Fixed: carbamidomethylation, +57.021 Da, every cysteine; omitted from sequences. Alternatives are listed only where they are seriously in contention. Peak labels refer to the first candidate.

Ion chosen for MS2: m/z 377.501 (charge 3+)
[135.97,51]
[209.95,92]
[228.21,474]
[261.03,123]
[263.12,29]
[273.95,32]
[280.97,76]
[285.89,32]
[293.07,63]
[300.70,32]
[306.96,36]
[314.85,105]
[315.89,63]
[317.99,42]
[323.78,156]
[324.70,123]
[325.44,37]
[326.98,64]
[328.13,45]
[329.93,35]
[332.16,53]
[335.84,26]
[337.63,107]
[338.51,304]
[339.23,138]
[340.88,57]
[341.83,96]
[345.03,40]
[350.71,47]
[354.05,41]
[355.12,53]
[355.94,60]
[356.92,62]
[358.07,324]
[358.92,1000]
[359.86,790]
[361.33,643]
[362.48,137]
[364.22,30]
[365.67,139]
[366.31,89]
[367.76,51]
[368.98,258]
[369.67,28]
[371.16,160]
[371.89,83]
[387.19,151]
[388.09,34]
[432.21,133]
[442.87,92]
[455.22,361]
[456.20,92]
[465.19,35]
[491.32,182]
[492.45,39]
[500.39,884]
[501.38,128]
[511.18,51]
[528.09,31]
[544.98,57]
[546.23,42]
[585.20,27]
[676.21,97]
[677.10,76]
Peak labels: 261.03 [y3 +GGK]; 358.07 [y4 +P]; 455.22 [y5 +P]; 228.21 [y5^2]; 442.87 [y8^2 +HYE]; 500.39 [y9^2 +D]; 676.21 [b5]; 338.51 [b5^2]; 387.19 [b6^2 +P]; 491.32 [y9-18^2]; 135.97 [Imm-Y]; 456.20 [y5 iso1]
Suggested sequence: MDHYEPPGGK (98%)
Chemical formula: C49H71N13O16S | Monoisotopic mass: 1129.4862 Da | Bond coverage: 5 of 9 | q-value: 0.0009 | From protein: Uncharacterized protein (PIBRA_LOCUS3672, A0A9P0TEK3) | Position in protein: 210-219

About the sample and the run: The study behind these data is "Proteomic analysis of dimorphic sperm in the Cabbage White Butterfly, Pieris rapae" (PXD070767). Sample origin: Pieris rapae rapae. The study characterizes the sperm proteome of the Cabbage White butterfly, comparing fertilizing eupyrene sperm with anucleate apyrene sperm. Sperm morphs were separated by panning from wild-caught adult males, pooled three males per biological replicate (six per morph), and analyzed label-free with technical replicates. Recorded for this sample: health: wild-caught adult male. Cleavage enzyme: trypsin. The fragmentation method was CID, and the measurements were made on Orbitrap Fusion Lumos. Fragment masses are of low resolution, good to about 0.5 m/z.